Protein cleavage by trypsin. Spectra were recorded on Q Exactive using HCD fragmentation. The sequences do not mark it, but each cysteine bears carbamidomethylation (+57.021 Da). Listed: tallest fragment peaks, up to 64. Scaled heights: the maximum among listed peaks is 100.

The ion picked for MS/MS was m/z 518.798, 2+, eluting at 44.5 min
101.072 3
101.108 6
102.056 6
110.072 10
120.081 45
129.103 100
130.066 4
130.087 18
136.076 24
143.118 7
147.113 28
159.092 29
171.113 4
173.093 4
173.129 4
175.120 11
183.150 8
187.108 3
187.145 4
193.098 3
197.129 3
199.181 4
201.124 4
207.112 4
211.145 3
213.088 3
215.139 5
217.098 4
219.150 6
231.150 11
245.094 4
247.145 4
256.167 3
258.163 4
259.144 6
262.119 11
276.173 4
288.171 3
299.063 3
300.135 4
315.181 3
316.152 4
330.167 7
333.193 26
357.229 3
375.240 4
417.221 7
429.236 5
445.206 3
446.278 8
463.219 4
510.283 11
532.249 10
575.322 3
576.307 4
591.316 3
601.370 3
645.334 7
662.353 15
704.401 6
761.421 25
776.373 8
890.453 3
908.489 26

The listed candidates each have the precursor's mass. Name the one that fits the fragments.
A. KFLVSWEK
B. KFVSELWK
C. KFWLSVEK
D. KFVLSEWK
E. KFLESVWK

Option B: KFVSELWK. Matched b and y ions per candidate: 4 for A, 11 for B, 6 for C, 8 for D and 6 for E.

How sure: firm
Ions assigned: 129.10 is y1-H2O, 120.08 is F immonium, 159.09 is W immonium, 147.11 is y1, 908.49 is y7, 333.19 is y2, 761.42 is y6, 130.09 is y1-NH3, 662.35 is y5, 510.28 is precursor-NH3++, 446.28 is y3, 330.17 is internal SEL, 219.15 is internal FV-CO, 102.06 is E immonium, 259.14 is b2-NH3, 704.40 is b6, 101.11 is a1, 429.24 is internal VSEL, 276.17 is b2, 247.15 is internal FV, 463.22 is internal FVSE, 316.15 is internal VSE, 375.24 is b3, 258.16 is b2-H2O, 591.32 is b5, 357.23 is b3-H2O, 575.32 is y4, 187.11 is internal VS, 315.18 is y2-H2O